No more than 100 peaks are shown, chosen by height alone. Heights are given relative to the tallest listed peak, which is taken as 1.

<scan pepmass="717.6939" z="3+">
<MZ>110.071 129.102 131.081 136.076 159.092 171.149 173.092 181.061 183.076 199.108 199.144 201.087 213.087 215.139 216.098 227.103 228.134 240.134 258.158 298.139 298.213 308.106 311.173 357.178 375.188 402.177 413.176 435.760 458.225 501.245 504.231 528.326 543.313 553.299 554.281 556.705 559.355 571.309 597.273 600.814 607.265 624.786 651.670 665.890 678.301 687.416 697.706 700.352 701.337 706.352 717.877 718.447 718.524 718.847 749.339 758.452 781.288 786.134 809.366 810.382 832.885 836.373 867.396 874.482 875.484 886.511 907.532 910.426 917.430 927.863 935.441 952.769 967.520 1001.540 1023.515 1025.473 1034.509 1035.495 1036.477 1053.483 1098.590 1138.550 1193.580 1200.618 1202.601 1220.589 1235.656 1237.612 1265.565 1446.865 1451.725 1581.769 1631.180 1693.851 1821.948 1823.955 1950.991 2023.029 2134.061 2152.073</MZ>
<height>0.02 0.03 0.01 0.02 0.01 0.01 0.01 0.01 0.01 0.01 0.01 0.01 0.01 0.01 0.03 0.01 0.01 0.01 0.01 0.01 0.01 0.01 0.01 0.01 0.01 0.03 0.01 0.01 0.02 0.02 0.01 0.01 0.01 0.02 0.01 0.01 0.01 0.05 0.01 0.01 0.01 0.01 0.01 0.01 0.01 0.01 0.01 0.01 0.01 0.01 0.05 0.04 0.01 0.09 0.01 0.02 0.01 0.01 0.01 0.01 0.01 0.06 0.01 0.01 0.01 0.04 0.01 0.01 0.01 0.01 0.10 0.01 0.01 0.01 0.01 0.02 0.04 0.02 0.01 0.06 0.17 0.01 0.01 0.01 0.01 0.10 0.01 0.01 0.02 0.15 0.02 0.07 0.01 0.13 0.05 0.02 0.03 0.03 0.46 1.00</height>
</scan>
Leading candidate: EAEKLESEHPDQAQAILSR
Estimated probability: 99%
Molecular formula: C90H147N27O34 | Mass error: -0.2 ppm | Share of listed intensity explained: 21% | Protein: Spectrin beta chain, non-erythrocytic 1 (SPTBN1, Q01082) | Residues: 1018-1036 | Species: Homo sapiens | Precursor neutral mass: 2150.060 Da | Residues the ladder does not order: E1-A2, S7-E8, A15-R19
What each peak is: 110.071 (imm. H) | 173.092 (a2) | 183.076 (b2-18) | 201.087 (b2) | 298.213 (internal AIL) | 458.225 (b4) | 543.313 (a5) | 553.299 (b5-18) | 554.281 (b5-17) | 559.355 (y5) | 571.309 (b5) | 687.416 (y6) | 700.352 (b6) | 758.452 (y7) | 886.511 (y8) | 1001.540 (y9) | 1053.483 (b9) | 1098.590 (y10) | 1235.656 (y11) | 1265.565 (b11) | 1451.725 (y13) | 1693.851 (y15) | 1821.948 (y16) | 1950.991 (y17)

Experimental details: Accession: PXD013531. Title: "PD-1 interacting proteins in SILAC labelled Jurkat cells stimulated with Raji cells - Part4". The material is from Homo sapiens. The sample: strain: Jurkat T cells with heavy-labelled Raji B cells; material: PD-1-OST affinity-purified complexes from cell lysate; extract: Strep-Tactin affinity purification. Protein cleavage by trypsin. Instrument used: Orbitrap Fusion Lumos. Fragments with a clear isotope pattern were recalculated as singly charged ions.